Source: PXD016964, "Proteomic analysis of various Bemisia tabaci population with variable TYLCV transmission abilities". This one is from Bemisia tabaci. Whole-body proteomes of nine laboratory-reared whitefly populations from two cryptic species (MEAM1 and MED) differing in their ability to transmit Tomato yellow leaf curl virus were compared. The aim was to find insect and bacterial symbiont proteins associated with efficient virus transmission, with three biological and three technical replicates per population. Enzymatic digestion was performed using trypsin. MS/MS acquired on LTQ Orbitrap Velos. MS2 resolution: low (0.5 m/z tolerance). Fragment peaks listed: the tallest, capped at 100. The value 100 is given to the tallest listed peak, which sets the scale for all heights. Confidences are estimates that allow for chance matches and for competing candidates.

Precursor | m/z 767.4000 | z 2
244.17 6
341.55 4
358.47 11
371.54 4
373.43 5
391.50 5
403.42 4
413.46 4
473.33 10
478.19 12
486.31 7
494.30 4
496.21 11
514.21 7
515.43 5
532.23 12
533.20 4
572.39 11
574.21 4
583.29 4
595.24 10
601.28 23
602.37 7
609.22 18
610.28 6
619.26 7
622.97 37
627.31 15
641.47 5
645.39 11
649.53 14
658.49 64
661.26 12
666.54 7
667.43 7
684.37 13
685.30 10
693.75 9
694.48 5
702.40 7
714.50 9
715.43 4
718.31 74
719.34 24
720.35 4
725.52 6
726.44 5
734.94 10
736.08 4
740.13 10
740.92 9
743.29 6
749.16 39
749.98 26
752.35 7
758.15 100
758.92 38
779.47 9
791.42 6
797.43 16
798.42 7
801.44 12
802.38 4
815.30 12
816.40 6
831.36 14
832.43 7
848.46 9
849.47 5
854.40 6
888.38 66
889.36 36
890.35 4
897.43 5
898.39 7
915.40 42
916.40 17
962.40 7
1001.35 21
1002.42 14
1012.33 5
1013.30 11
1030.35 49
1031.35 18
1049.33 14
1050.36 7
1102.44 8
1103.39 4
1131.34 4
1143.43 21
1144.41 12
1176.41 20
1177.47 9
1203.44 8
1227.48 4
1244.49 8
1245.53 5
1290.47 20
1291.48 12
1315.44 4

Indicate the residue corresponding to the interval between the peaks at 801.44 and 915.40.
With a residue mass of 114.04, asparagine (N) matches the gap of 113.96.

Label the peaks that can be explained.
- y2+ +PK, 244.17
- y5+ +KDN, 601.28
- y7+ +SI, 801.44
- y8+ +N, 915.40
- y9+ +D, 1030.35
- y10+ +L, 1143.43
- y10++, 572.39
- y11+ +T, 1244.49
- y11++, 622.97
- y12++ +A, 658.49
- y13++ +A, 693.75
- b6+, 619.26
- b11+, 1176.41
- b12+ +N, 1290.47
- y8-H2O+, 897.43
- y8-NH3+, 898.39
- y9-H2O+, 1012.33
- y9-NH3+, 1013.30
- y11-NH3+, 1227.48
- precursor-H2O++, 758.15
- y5+ isotope, 602.37
- y7+ isotope, 802.38
- y8+ isotope, 916.40
- y9+ isotope, 1031.35
- y10+ isotope, 1144.41
- b11+ isotope, 1177.47
- y11+ isotope, 1245.53
- b12+ isotope, 1291.48

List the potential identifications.
FAATLDNSIKDNPK (confidence 0.99)

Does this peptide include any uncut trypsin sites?
Uncut after K10; total 1.